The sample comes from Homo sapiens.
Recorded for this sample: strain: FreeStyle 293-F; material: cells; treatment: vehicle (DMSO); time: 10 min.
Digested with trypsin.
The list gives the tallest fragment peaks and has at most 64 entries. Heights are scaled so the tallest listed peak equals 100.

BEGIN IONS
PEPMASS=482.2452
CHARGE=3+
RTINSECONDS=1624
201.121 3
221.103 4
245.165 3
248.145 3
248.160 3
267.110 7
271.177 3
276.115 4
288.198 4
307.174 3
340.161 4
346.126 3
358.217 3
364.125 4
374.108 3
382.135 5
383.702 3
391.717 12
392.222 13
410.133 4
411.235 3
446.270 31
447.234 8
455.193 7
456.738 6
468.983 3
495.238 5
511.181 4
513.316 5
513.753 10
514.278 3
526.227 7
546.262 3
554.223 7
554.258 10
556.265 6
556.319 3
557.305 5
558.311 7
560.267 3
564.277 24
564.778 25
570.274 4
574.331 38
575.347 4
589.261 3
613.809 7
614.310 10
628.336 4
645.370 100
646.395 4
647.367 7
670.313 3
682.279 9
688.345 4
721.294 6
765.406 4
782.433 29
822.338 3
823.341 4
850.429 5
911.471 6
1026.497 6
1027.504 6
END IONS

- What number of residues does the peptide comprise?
  13 amino acid residues.

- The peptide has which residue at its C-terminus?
  Arginine, symbol R.

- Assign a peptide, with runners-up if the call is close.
  AFVTDEHAQGTLR (99%)

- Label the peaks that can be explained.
  267.11 [internal-EH] | 271.18 [y2-NH3] | 346.13 [internal-TDE] | 364.13 [internal-DEH-H2O] | 382.14 [internal-DEH] | 391.72 [y7²⁺] | 446.27 [y4] | 447.23 [y8-H2O²⁺] | 513.75 [y9²⁺] | 556.32 [y5-H2O] | 557.31 [y5-NH3] | 564.28 [y10²⁺] | 564.78 [y10²⁺ M+1] | 574.33 [y5] | 613.81 [y11²⁺] | 628.34 [y6-NH3] | 645.37 [y6] | 765.41 [y7-NH3] | 782.43 [y7] | 911.47 [y8] | 1026.50 [y9] | 1027.50 [y9 M+1]

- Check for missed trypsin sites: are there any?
  No site was missed.

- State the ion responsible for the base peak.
  m/z 645.370: y6, the last 6 residues (AQGTLR), charge 1+.